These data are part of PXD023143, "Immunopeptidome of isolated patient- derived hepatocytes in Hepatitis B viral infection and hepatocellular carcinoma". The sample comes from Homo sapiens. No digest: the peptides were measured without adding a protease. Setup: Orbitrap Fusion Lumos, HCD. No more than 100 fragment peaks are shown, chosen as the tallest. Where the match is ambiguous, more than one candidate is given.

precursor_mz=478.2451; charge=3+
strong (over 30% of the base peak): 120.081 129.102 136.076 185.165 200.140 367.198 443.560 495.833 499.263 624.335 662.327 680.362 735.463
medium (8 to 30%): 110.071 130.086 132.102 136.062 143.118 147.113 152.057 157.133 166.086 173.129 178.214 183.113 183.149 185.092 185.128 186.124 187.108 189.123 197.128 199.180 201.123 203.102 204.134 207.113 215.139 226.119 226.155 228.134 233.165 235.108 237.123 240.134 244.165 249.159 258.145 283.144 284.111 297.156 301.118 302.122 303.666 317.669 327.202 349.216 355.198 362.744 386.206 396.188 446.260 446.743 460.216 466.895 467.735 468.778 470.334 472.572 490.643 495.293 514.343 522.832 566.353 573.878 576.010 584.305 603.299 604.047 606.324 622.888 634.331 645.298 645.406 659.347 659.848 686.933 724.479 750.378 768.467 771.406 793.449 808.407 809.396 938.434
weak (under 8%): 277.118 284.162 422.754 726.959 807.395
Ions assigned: 129.102 y1-H2O; 120.081 imm F; 136.076 imm Y; 624.335 y5; 662.327 b5; 367.198 y3; 499.263 b4; 200.140 a2; 228.134 b2; 938.434 b7; 659.848 y10 2+; 809.396 b6; 495.293 y4; 187.108 y2-NH3; 147.113 y1; 472.572 p-NH3 3+; 606.324 y5-H2O; 204.134 y2; 645.298 b5-NH3; 186.124 y2-H2O; 603.299 y9 2+; 130.086 y1-NH3; 303.666 y5-H2O 2+; 771.406 y6; 386.206 y6 2+; 467.735 y7 2+; 634.331 a5
Best hit: NLRDYFEKYGK
ID confidence: confident, 99%
Calculated mass: 1431.7147 Da
Precursor mass error: -0.8 ppm
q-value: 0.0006
Taxon: Homo sapiens
Observed mass: 1431.713 Da
Order taken from the database: R3-D4